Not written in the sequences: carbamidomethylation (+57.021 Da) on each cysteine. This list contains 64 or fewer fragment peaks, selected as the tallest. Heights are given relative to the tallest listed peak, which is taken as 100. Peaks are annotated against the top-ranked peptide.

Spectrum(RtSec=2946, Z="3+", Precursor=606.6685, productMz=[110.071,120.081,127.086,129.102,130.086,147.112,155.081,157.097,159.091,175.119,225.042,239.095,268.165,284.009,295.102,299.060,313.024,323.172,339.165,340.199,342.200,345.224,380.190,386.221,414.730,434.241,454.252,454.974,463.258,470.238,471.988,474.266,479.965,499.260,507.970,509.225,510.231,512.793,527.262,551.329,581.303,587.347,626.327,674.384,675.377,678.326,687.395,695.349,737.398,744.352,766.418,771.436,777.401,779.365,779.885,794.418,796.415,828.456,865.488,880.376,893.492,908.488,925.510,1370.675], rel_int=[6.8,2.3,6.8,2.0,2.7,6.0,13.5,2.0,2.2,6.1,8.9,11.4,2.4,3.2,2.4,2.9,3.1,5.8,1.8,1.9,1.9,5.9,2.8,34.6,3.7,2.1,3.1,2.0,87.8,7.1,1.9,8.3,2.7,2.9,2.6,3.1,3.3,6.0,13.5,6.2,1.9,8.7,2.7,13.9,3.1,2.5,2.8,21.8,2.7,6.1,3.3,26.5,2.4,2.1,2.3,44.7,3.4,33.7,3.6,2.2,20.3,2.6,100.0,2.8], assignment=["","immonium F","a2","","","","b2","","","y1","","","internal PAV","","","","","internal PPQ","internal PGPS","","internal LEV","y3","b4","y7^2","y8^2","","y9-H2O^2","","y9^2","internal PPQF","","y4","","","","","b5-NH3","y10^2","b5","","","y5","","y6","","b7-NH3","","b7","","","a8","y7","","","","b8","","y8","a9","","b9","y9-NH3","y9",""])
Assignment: GPPQFPAVVPGPSLEVAR
Est. probability: 99%
Modified residues: none | Chemical formula: C84H132N22O23 | Calculated mass: 1816.9836 Da | Precursor mass error: +0.1 ppm | Explained intensity: 81% | Protein: NF-kappa-B inhibitor delta (NFKBID, Q8NI38) | Species: Homo sapiens | Neutral mass: 1816.984 Da

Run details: The sample was prepared from Homo sapiens. Fragmentation by HCD.